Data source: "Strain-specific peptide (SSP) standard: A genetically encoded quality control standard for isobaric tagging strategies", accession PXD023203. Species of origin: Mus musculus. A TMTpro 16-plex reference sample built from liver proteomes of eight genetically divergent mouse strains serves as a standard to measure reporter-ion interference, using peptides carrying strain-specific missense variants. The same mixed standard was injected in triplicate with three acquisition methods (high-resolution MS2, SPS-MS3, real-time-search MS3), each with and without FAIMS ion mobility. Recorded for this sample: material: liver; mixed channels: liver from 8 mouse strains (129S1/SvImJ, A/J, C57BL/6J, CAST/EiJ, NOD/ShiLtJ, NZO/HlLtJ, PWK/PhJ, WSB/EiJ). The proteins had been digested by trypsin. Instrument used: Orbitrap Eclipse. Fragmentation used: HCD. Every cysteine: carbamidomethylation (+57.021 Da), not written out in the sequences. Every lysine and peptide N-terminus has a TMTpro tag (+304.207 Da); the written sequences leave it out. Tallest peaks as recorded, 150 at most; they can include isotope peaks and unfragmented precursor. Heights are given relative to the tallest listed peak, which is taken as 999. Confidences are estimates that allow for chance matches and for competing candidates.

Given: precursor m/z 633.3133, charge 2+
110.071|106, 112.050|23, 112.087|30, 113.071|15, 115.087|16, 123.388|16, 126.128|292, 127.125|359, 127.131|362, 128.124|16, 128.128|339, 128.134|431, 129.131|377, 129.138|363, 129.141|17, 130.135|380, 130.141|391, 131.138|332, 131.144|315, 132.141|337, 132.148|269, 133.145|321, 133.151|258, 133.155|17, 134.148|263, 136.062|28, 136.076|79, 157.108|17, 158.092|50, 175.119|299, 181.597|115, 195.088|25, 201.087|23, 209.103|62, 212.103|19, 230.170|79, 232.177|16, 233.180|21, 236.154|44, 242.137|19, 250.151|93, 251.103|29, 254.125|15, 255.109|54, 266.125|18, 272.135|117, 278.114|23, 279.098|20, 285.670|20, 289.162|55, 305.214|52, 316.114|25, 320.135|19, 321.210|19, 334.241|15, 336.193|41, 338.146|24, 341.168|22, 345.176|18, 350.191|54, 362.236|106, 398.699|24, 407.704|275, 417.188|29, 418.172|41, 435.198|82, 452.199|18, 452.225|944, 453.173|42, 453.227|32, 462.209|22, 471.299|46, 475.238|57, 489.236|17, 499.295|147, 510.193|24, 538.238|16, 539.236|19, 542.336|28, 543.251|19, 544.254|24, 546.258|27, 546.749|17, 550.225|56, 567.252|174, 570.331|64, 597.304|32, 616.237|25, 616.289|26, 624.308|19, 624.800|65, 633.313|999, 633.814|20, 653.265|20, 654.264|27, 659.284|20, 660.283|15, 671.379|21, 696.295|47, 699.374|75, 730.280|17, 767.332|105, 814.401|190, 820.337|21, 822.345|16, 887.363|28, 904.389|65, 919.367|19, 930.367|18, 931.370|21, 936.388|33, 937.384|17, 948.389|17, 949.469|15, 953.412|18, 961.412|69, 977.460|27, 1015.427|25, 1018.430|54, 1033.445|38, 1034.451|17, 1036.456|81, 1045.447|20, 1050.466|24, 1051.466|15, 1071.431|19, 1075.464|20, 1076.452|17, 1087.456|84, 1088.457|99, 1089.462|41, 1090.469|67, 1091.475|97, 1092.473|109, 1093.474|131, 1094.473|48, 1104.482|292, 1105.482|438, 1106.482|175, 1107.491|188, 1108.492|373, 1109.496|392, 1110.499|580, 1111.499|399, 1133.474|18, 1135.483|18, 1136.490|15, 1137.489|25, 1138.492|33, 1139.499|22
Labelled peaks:
  175.119 y1
  289.162 y2
  452.225 y3
  567.252 y4
  696.295 y5
  767.332 y6
  904.389 y7
  362.236 b1
  499.295 b2
  570.331 b3
  699.374 b4
  350.191 b4^2+
  814.401 b5
  407.704 b5^2+
  977.460 b6
  489.236 b6^2+
  546.258 b7^2+
  157.108 y1-H2O
  158.092 y1-NH3
  272.135 y2-NH3
  435.198 y3-NH3
  550.225 y4-NH3
  887.363 y7-NH3
  398.699 b5-H2O^2+
  334.241 a1
  471.299 a2
  542.336 a3
  671.379 a4
  949.469 a6
  624.308 precursor-H2O^2+
  624.800 precursor-NH3^2+
  633.313 precursor^2+
  201.087 AE internal
  209.103 HA internal
  251.103 DY-CO internal
  278.114 YN internal
  279.098 DY internal
  316.114 AED internal
  320.135 HAE-H2O internal
  338.146 HAE internal
  453.173 HAED internal
  110.071 immonium H
  112.087 immonium R-NH3
  136.076 immonium Y
  305.214 intact tag
  126.128 reporter
  127.125 reporter
  127.131 reporter
  128.124 reporter
  128.128 reporter
  128.134 reporter
  129.131 reporter
  129.138 reporter
  129.141 reporter
  130.135 reporter
  130.141 reporter
  131.138 reporter
  131.144 reporter
  132.141 reporter
  132.148 reporter
  133.145 reporter
  133.151 reporter
  133.155 reporter
  134.148 reporter
  453.227 y3 isotope
  633.814 precursor^2+ isotope
Interpretation: GHAEDYNR (almost certain, 99%)
Modifications: only the fixed ones | Mass error: -0.0 ppm | Explained intensity: 65% | Bonds covered: 7 of 7 | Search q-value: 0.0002 | Source protein: Choline dehydrogenase, mitochondrial (Chdh, Q8BJ64) | Protein's organism: Mus musculus | Observed mass: 1264.612 Da | Residues whose order the peaks leave open: none